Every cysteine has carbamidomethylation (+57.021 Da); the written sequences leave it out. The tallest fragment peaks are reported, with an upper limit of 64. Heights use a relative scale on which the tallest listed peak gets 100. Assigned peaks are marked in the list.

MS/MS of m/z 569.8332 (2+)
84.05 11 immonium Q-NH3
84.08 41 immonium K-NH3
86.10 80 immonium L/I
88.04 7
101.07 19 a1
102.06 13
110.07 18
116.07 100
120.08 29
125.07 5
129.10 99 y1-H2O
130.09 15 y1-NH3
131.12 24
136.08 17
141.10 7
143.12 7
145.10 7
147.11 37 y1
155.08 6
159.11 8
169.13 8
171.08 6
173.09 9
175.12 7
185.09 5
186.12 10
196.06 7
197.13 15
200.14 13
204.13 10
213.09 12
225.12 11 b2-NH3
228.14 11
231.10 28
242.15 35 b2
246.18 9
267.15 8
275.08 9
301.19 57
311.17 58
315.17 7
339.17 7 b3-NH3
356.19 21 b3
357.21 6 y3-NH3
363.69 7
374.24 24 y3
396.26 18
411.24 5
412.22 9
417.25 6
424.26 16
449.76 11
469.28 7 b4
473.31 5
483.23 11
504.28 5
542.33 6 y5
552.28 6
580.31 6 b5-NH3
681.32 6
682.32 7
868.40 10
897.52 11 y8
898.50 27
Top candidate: QINLQPANLK, moderate; or QNILQPANLK, very low
Neutral mass: 1137.652 Da

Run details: Recorded for this sample: organism: Leucoraja erinacea (little skate); material: ampullae of Lorenzini hydrogel; extract: tryptic digest, MCX solid phase extraction. The peptides come from proteins digested with trypsin. MS/MS fragmentation: HCD.